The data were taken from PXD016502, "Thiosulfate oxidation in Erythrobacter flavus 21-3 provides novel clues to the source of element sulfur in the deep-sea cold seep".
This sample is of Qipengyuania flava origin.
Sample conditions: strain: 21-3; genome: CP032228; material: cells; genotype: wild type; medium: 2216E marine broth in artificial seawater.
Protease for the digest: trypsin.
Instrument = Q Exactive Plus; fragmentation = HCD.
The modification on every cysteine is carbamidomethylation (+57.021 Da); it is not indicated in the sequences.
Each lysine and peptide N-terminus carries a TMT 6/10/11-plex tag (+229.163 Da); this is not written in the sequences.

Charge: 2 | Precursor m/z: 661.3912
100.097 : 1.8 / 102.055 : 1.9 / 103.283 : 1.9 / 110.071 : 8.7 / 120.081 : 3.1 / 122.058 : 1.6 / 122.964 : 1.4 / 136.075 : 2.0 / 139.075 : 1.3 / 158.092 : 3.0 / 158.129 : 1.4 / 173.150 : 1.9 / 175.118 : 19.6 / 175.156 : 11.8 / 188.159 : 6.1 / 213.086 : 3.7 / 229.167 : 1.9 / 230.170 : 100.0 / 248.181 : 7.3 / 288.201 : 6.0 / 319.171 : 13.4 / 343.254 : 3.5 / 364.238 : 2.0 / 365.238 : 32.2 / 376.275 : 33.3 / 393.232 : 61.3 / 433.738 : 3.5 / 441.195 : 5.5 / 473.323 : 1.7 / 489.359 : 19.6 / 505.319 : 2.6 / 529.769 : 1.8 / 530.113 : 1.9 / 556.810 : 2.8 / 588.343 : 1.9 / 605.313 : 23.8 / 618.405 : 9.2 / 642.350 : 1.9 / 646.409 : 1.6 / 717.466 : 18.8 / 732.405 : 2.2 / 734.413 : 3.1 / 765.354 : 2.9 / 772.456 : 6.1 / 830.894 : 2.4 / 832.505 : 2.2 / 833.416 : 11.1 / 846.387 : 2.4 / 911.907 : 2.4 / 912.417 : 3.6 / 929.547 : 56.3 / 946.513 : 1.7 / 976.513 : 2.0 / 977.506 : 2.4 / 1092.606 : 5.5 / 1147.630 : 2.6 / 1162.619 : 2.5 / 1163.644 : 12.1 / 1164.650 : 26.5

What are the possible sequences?
YPDVEIK
Probability correct: 99%

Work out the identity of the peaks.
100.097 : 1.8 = ? / 102.055 : 1.9 = imm E / 103.283 : 1.9 = ? / 110.071 : 8.7 = ? / 120.081 : 3.1 = ? / 122.058 : 1.6 = ? / 122.964 : 1.4 = ? / 136.075 : 2.0 = imm Y / 139.075 : 1.3 = ? / 158.092 : 3.0 = ? / 158.129 : 1.4 = ? / 173.150 : 1.9 = ? / 175.118 : 19.6 = ? / 175.156 : 11.8 = ? / 188.159 : 6.1 = ? / 213.086 : 3.7 = PD internal / 229.167 : 1.9 = ? / 230.170 : 100.0 = intact tag / 248.181 : 7.3 = ? / 288.201 : 6.0 = ? / 319.171 : 13.4 = ? / 343.254 : 3.5 = ? / 364.238 : 2.0 = ? / 365.238 : 32.2 = a1 / 376.275 : 33.3 = y1 / 393.232 : 61.3 = b1 / 433.738 : 3.5 = ? / 441.195 : 5.5 = PDVE internal / 473.323 : 1.7 = ? / 489.359 : 19.6 = y2 / 505.319 : 2.6 = ? / 529.769 : 1.8 = ? / 530.113 : 1.9 = ? / 556.810 : 2.8 = ? / 588.343 : 1.9 = ? / 605.313 : 23.8 = b3 / 618.405 : 9.2 = y3 / 642.350 : 1.9 = ? / 646.409 : 1.6 = ? / 717.466 : 18.8 = y4 / 732.405 : 2.2 = ? / 734.413 : 3.1 = ? / 765.354 : 2.9 = ? / 772.456 : 6.1 = ? / 830.894 : 2.4 = ? / 832.505 : 2.2 = y5 / 833.416 : 11.1 = b5 / 846.387 : 2.4 = ? / 911.907 : 2.4 = ? / 912.417 : 3.6 = ? / 929.547 : 56.3 = y6 / 946.513 : 1.7 = b6 / 976.513 : 2.0 = ? / 977.506 : 2.4 = ? / 1092.606 : 5.5 = ? / 1147.630 : 2.6 = ? / 1162.619 : 2.5 = ? / 1163.644 : 12.1 = ? / 1164.650 : 26.5 = ?

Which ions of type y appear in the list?
y1, y2, y3, y4, y5 and y6.